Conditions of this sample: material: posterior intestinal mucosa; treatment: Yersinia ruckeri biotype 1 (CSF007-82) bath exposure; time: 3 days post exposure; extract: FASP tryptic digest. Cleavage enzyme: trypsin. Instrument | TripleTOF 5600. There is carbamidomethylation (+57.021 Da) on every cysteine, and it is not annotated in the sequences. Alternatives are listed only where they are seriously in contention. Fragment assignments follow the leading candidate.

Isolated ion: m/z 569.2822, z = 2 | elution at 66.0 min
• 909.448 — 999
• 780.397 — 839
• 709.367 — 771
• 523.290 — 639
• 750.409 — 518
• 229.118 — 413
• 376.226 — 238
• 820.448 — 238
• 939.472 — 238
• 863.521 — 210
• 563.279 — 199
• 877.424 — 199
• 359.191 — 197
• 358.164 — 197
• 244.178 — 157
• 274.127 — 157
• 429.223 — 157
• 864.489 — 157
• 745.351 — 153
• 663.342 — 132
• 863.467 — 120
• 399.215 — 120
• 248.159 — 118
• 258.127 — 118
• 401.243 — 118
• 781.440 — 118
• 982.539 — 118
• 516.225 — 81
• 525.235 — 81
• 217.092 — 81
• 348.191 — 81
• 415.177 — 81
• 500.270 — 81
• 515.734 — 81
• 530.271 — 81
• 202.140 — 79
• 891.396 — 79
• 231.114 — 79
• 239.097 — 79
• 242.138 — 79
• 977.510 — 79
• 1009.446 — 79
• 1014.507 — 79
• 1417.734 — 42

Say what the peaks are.
248.16 y2+ +TK | 376.23 y3+ +Q | 523.29 y4+ +F | 709.37 y5+ +W | 780.40 y6+ +A | 909.45 y7+ +E | 229.12 b2+ +DL | 358.16 b3+ +E | 359.19 y3-NH3+

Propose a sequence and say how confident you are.
DLEAWFQTK
Reliability: confident
Close rivals: -